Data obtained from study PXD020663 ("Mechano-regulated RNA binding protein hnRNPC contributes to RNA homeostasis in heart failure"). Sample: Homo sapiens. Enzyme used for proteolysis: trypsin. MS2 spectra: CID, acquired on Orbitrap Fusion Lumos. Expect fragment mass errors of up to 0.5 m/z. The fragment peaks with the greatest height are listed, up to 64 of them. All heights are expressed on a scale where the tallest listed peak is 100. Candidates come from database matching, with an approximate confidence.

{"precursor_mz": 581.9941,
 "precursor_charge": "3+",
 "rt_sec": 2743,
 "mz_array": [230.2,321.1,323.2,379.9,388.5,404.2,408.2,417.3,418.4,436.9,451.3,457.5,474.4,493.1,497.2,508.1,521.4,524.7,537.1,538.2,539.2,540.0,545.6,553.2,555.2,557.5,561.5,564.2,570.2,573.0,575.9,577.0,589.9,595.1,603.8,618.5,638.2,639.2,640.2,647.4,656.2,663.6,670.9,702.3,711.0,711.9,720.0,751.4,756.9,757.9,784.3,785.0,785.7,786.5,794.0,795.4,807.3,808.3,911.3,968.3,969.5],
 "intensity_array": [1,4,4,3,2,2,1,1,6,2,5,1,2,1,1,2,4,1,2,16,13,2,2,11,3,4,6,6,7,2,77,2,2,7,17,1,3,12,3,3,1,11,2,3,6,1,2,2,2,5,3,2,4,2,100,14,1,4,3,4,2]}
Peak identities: y1 (451.3) | y2 (538.2) | y3 (639.2) | b5 (911.3) | b6 (968.3) | b7(2+) (553.2) | b8(2+) (603.8) | b9(2+) (647.4) | prec-H2O(3+) (575.9) | y3 M+1 (640.2)
Possible identities:
- (tmtpro)-VVTFC(cam)GHTSK(tmtpro) | 99%
Modifications: a TMTpro tag on the N-terminus, carbamidomethylation on C5 and a TMTpro tag on K10 | Formula: C65[13C]14H128N16[15N]4O21S | Monoisotopic mass: 1742.9635 Da | Intensity explained: 36% | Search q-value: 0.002 | Observed mass: 1742.960 Da | Residues the ladder does not order: V1-C5